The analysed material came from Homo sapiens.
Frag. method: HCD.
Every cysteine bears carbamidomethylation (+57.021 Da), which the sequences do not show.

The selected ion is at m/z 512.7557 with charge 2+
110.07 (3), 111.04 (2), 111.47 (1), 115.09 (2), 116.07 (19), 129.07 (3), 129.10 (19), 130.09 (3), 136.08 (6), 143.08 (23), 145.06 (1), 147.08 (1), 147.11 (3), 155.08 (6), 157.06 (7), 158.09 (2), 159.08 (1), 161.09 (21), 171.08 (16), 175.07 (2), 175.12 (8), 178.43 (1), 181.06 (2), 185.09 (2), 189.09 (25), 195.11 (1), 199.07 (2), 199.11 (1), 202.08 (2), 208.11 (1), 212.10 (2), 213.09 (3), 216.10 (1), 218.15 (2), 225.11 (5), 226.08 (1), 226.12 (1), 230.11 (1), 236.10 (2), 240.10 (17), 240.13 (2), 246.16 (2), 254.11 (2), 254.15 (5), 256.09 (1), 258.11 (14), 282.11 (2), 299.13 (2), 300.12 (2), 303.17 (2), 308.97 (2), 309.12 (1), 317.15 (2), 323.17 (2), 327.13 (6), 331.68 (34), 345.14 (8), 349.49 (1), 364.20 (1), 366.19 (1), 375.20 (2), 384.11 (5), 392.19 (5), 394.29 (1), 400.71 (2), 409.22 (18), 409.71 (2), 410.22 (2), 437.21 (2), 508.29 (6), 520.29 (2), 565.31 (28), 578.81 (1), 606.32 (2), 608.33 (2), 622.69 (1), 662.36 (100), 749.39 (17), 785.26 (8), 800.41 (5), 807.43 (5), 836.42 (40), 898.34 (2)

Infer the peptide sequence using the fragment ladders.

A neutral mass of 1023.497 Da follows from the precursor at m/z 512.7557 with charge 2+.

The y ions, taken from the C-terminus, build up from water plus a proton (19.018):
y1 175.12: +156.10 = R
y2 246.16: +71.04 = A
y3 409.22: +163.06 = Y
y4 508.29: +99.07 = V
y5 565.31: +57.02 = G
y6 662.36: +97.05 = P
y7 749.39: +87.03 = S
y8 836.42: +87.03 = S
End of the y ladder to MH+: 188.08 = a gap that fits S + T (order open)

Combined: <188.08>SSPGVYAR. These steps give only the mass of each gap.

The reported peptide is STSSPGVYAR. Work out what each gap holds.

188.08 Da is ST, whose residues add up to 188.080.
The peptide's calculated mass is 1023.499 Da.

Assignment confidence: 99%
Fragment ions:
662.36 y(6)
836.42 y(8)
331.68 y(6) 2+
565.31 y(5)
189.09 b(2)
161.09 a(2)
409.22 y(3)
749.39 y(7)
171.08 b(2)-H2O
258.11 b(3)-H2O
175.12 y(1)
345.14 b(4)-H2O
157.06 SS-H2O internal
508.29 y(4)
155.08 PG internal
136.08 Imm-Y
392.19 y(3)-NH3
254.15 PGV internal
246.16 y(2)
185.09 SP internal
375.20 y(7) 2+
409.71 y(8)-H2O 2+
158.09 y(1)-NH3
323.17 y(6)-NH3 2+
175.07 SS internal
366.19 y(7)-H2O 2+
147.08 SS-CO internal